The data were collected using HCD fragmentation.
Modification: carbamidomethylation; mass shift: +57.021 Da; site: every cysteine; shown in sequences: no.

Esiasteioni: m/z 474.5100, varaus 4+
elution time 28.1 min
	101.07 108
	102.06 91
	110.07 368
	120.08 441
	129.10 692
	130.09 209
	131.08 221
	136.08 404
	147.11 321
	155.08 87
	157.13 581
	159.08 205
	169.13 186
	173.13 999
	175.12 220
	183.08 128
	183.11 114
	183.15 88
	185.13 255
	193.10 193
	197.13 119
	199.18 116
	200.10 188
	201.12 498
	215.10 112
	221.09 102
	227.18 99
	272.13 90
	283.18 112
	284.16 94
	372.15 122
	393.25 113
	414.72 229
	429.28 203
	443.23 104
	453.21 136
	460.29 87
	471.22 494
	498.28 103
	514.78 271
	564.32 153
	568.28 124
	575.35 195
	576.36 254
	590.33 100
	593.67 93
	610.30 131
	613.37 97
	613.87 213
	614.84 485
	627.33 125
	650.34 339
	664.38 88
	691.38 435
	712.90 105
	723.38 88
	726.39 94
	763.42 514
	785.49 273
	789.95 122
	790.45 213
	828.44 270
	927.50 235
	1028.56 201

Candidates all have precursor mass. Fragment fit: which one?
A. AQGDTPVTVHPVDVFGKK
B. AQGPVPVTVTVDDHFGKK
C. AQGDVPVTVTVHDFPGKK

C
Matched b and y ions per candidate: 3 for A, 2 for B and 17 for C.

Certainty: 99%
Fragment assignments: immonium Q 101.07 | immonium H 110.07 | immonium F 120.08 | y1-H2O+ 129.10 | y1-NH3+ 130.09 | y1+ 147.11 | b2-NH3+ 183.08 | b2+ 200.10 | int. GDV 272.13 | int. PGK 283.18 | b4+ 372.15 | y7++ 414.72 | y4+ 429.28 | a5+ 443.23 | b5-H2O+ 453.21 | b5+ 471.22 | y9++ 514.78 | y10++ 564.32 | b6+ 568.28 | y5+ 576.36 | y11++ 614.84 | y12++ 664.38 | y6+ 691.38 | y13++ 712.90 | y7+ 828.44 | y8+ 927.50 | y9+ 1028.56